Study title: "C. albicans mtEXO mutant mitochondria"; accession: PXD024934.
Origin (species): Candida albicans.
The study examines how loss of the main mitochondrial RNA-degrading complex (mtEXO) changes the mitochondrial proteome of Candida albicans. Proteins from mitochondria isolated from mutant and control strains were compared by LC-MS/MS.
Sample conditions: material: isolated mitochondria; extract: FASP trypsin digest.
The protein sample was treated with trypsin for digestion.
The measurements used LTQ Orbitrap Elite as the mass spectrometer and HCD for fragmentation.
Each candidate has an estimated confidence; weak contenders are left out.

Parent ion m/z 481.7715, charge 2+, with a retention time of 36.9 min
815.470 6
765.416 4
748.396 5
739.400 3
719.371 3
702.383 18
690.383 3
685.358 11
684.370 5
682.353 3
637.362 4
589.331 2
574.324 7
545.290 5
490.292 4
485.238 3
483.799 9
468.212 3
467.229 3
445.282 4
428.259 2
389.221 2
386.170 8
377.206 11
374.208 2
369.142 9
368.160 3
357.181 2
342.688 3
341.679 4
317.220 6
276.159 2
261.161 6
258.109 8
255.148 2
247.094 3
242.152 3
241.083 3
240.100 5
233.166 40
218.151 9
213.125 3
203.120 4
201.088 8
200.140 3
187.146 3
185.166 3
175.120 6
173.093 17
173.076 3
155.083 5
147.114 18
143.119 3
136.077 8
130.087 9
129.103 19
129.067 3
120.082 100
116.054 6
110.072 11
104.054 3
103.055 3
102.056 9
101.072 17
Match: FLQEQVAK
ID confidence: almost certain
Precursor error: +5.4 ppm; Cleavages seen: 7 of 7; Source protein: GDP-Man:Man(3)GlcNAc(2)-PP-Dol alpha-1,2-mannosyltransferase (ALG11, Q59S72); Position in protein: 412-419; Observed mass: 961.528 Da; Order not fixed by the main ion series: none
Peak identities:
815.470 6 = y7
765.416 4 = ?
748.396 5 = ?
739.400 3 = ?
719.371 3 = ?
702.383 18 = y6
690.383 3 = ?
685.358 11 = y6-NH3
684.370 5 = y6-H2O
682.353 3 = ?
637.362 4 = ?
589.331 2 = ?
574.324 7 = y5
545.290 5 = ?
490.292 4 = ?
485.238 3 = internal QEQV
483.799 9 = ?
468.212 3 = ?
467.229 3 = ?
445.282 4 = y4
428.259 2 = ?
389.221 2 = b3
386.170 8 = internal QEQ
377.206 11 = ?
374.208 2 = ?
369.142 9 = ?
368.160 3 = internal QEQ-H2O
357.181 2 = internal EQV
342.688 3 = y6-H2O++
341.679 4 = ?
317.220 6 = y3
276.159 2 = ?
261.161 6 = b2
258.109 8 = internal QE
255.148 2 = ?
247.094 3 = ?
242.152 3 = internal LQ
241.083 3 = ?
240.100 5 = internal QE-H2O
233.166 40 = a2
218.151 9 = y2
213.125 3 = ?
203.120 4 = ?
201.088 8 = ?
200.140 3 = y2-H2O
187.146 3 = ?
185.166 3 = ?
175.120 6 = ?
173.093 17 = ?
173.076 3 = ?
155.083 5 = ?
147.114 18 = y1
143.119 3 = ?
136.077 8 = ?
130.087 9 = y1-NH3
129.103 19 = y1-H2O
129.067 3 = ?
120.082 100 = immonium F
116.054 6 = ?
110.072 11 = ?
104.054 3 = ?
103.055 3 = ?
102.056 9 = immonium E
101.072 17 = immonium Q